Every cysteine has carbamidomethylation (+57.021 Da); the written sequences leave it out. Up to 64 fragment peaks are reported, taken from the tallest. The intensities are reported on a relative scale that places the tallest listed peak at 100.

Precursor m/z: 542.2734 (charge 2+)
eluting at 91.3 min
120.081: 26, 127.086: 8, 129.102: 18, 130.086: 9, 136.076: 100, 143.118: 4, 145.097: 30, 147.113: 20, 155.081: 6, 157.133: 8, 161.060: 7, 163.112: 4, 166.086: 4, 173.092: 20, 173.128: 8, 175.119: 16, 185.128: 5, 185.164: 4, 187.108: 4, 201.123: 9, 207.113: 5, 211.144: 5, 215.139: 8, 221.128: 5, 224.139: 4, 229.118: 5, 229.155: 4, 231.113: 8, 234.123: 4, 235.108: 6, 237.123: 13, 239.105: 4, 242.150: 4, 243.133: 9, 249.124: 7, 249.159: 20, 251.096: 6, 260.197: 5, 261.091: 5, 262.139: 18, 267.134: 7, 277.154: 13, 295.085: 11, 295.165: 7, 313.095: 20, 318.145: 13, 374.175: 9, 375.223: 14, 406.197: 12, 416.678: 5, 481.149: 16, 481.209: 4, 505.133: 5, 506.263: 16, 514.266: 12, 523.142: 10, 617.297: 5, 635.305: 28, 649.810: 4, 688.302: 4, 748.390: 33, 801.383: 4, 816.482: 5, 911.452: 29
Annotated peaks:
147.113 → y1 +K
262.139 → y2 +D
375.223 → y3 +L
506.263 → y4 +M
635.305 → y5 +E
748.390 → y6 +L
911.452 → y7 +Y
173.092 → b2 +AT
129.102 → y1-H2O
130.086 → y1-NH3
617.297 → y5-H2O
155.081 → b2-H2O
318.145 → b3-H2O
145.097 → a2
201.123 → LD-CO internal
215.139 → LE-CO internal
229.118 → LD internal
243.133 → LE internal
249.159 → YL-CO internal
261.091 → EM internal
277.154 → YL internal
374.175 → LEM internal
406.197 → YLE internal
136.076 → immonium Y
Plausible peptides:
1. ATYLEMLDK - very strong, 99%
Chemical formula: C48H78N10O16S | Theoretical neutral mass: 1082.5318 Da | Precursor error: +0.4 ppm | Cleavages seen: 7 of 8 | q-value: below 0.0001 | Species: Homo sapiens | Measured neutral mass: 1082.532 Da | Residues whose order the peaks leave open: A1-T2

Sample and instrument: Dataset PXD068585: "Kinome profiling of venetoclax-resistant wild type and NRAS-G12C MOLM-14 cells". Species of origin: Homo sapiens. The study asks how acute myeloid leukemia cells become resistant to venetoclax and gilteritinib, with RAS pathway stimulation as the suspected cause. Kinome profiling by multiplexed kinase inhibitor bead enrichment compared MOLM-14 cells with wild type or G12C-mutant NRAS, either treatment-naive or venetoclax resistant. Sample details: strain: MOLM-14; material: cells; genotype: NRAS G12C; extract: multiplexed kinase inhibitor bead enrichment. Proteolysis: trypsin. The fragmentation method was HCD, and the measurements were made on Q Exactive HF.